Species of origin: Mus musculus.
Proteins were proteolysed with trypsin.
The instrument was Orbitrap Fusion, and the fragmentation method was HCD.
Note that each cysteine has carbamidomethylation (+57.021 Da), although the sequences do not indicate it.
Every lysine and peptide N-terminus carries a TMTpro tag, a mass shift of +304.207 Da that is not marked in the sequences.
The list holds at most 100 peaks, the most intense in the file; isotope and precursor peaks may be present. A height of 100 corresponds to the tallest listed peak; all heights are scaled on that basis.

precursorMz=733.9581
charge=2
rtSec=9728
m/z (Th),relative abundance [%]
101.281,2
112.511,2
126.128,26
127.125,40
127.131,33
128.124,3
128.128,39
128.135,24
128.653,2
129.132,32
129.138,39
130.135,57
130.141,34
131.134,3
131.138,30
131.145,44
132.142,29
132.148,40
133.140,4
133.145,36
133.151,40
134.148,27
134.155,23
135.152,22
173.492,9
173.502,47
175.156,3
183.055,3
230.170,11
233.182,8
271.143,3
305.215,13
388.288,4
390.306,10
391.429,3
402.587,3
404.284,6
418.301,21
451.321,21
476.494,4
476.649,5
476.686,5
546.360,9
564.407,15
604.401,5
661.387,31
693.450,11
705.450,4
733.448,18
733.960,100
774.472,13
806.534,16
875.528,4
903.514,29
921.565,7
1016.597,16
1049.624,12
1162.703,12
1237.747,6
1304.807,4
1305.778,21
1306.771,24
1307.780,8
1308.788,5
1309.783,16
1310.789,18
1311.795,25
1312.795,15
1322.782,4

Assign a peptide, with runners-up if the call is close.
LQDLELK
Match probability: 0.99
Other possibilities: none in contention

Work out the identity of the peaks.
y1+ +K 451.321, y2+ +L 564.407, y3+ +E 693.450, y4+ +L 806.534, y5+ +D 921.565, y6+ +Q 1049.624, b1+ +L 418.301, b2+ +Q 546.360, b3+ +D 661.387, b4+ +L 774.472, b5+ +E 903.514, b6+ +L 1016.597, a1+ 390.306, prec++ 733.960, intact tag 305.215, tag reporter 126.128, tag reporter 127.125, tag reporter 127.131, tag reporter 128.124, tag reporter 128.128, tag reporter 128.135, tag reporter 129.132, tag reporter 129.138, tag reporter 130.135, tag reporter 130.141, tag reporter 131.134, tag reporter 131.138, tag reporter 131.145, tag reporter 132.142, tag reporter 132.148, tag reporter 133.140, tag reporter 133.145, tag reporter 133.151, tag reporter 134.148, tag reporter 134.155, tag reporter 135.152

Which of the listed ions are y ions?
y1, y2, y3, y4, y5 and y6.